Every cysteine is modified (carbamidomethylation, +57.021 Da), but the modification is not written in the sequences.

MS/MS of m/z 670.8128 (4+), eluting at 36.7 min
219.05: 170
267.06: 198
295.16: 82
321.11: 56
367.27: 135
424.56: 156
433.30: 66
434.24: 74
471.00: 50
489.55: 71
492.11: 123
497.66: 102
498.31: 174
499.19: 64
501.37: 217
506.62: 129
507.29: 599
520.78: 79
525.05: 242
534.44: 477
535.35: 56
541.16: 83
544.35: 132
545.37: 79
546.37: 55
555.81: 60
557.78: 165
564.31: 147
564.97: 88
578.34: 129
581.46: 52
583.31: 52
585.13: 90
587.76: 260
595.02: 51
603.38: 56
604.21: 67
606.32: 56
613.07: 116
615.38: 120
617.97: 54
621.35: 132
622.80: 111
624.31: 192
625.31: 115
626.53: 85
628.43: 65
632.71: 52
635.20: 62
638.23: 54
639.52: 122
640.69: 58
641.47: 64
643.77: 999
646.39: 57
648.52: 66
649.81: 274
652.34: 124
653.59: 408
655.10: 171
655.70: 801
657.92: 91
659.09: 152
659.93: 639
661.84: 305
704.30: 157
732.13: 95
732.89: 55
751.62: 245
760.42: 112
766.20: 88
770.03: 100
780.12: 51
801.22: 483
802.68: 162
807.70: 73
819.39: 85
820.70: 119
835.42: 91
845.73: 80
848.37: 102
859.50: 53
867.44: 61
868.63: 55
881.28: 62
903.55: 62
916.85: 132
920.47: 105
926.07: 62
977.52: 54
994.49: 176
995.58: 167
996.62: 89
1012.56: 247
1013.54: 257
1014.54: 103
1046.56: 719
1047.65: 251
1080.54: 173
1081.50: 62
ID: LRDHHRHPECYVCTDCGINLK
Certainty: confident, 99%
Calculated monoisotopic mass: 2679.2217 Da
Precursor error: +0.2 ppm
Bonds covered: 5 of 20
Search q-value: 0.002
Measured neutral mass: 2679.222 Da
Identified fragments:
| m/z | ion |
|---|---|
| 544.35 | y5 |
| 704.30 | y6 |
| 819.39 | y7 |
| 920.47 | y8 |
| 1080.54 | y9 |
| 801.22 | b12++ |
| 534.44 | b12+++ |
| 659.93 | b15+++ |
| 367.27 | b3-H2O |
| 1081.50 | y9 isotope |

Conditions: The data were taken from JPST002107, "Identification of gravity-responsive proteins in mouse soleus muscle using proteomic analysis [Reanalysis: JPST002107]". Species sampled: Mus musculus. Soleus muscle proteins, apparently split into soluble and insoluble fractions, tryptic digestion, LC-MS/MS data-dependent acquisition on LTQ Orbitrap Elite; Mascot search against UniProt, 1% FDR; label-free quantification in Progenesis. Recorded for this sample: strain: C57BL/6J; material: soleus muscle; treatment: hypergravity. The protease here was trypsin. Data acquired on LTQ Orbitrap Elite. MS2 resolution: low (0.5 m/z tolerance).